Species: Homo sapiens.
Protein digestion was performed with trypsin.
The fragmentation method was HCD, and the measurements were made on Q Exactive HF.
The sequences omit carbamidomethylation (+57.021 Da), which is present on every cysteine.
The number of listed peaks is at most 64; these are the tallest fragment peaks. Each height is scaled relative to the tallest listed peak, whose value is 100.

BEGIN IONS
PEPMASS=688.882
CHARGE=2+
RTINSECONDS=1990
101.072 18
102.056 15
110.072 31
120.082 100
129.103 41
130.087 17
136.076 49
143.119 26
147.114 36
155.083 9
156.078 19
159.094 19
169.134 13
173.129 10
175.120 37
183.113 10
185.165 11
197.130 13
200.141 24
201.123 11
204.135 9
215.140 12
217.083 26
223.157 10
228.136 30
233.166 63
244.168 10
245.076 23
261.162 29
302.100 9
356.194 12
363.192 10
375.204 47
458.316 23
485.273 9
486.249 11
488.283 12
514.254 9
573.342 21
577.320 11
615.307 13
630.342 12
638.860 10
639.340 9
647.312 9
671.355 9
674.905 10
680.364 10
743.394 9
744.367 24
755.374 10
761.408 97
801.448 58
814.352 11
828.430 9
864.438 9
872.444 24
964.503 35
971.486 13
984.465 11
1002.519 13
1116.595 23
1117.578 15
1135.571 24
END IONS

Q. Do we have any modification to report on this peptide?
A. No modifications to list.

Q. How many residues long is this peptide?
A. 12 residues.

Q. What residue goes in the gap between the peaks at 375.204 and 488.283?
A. Peak-to-peak difference 113.079; matches leucine or isoleucine (L/I), residue mass 113.084.

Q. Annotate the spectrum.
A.
ion	m/z
y1 +K	147.11
y3 +TD	363.19
y5 +TL	577.32
y7 +PS	761.41
y10 +NLQ	1116.60
b2 +FI	261.16
b3 +N	375.20
b4 +L	488.28
y1-H2O	129.10
y1-NH3	130.09
y7-H2O	743.39
y8-NH3	872.44
a2	233.17
precursor-NH3++	680.36
int(NLQ)	356.19
Imm-Q	101.07
Imm-F	120.08

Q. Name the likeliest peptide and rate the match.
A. FINLQPSTLTDK, probability 99%

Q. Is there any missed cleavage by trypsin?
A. Missed cleavages: none.

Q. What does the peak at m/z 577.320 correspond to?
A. At m/z 577.320 the ion is y5, which denotes the last 5 residues (TLTDK), charge 1+.

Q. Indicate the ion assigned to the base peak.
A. The m/z 120.082 peak is Imm-F, meaning the immonium ion of phenylalanine.

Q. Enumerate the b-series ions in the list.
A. b2, b3 and b4.